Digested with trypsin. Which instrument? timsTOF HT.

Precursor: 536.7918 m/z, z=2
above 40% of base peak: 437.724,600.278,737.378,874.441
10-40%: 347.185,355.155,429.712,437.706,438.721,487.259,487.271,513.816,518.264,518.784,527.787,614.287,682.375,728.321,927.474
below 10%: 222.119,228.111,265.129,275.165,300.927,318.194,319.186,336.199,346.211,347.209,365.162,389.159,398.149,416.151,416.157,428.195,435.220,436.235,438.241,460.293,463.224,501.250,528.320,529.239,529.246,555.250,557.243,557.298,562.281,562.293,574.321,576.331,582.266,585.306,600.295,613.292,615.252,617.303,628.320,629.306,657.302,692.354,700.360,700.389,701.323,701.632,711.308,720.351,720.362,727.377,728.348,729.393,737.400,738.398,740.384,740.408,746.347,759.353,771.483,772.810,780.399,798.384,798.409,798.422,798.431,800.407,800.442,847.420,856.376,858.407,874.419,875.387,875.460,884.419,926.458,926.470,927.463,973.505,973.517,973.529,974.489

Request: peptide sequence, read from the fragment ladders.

The precursor sits at m/z 536.7918 with charge 2+, so the neutral mass is 1071.569 Da.

y series, read from the C-terminus, beginning at water plus a proton (19.018):
y(n) 346.211: +327.193 = a stretch of undetermined residues
y(n) 574.321: +228.110 = a gap, perhaps D + L/I, or E + V, or M + P
y(n) 737.378: +163.057 = Y
y(n) 874.441: +137.063 = H
y(n) 973.505: +99.064 = V
From the final y ion to the full peptide (MH+): 99.07 = V

b ladder, read from the N-terminal end, beginning with a proton (1.007):
b(n) 336.199: +335.192 = a stretch of undetermined residues
b(n) 614.287: +278.088 = a gap, perhaps D + Y, or M + M(+15.99)
b(n) 727.377: +113.090 = L/I
b(n) 798.409: +71.032 = A
b(n) 926.470: +128.061 = Q
Between the last b ion and the whole peptide (MH+ - H2O): 128.10 = K

Between the cleavages of b 614.287 and y 574.321, by the precursor mass: 115.02 = D

Matched to VVHYDLAQK, 1071.571 Da calc. Telling L from I takes more than these masses.

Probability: 99%
Interpreted peaks:
346.211 y3
574.321 y5
737.378 y6
874.441 y7
437.724 y7(2+)
973.505 y8
487.259 y8(2+)
336.199 b3
614.287 b5
727.377 b6
798.409 b7
926.470 b8
557.298 y5-NH3
720.351 y6-NH3
318.194 b3-H2O
780.399 b7-H2O
527.787 parent-H2O(2+)
416.157 int HYD
529.239 int HYDL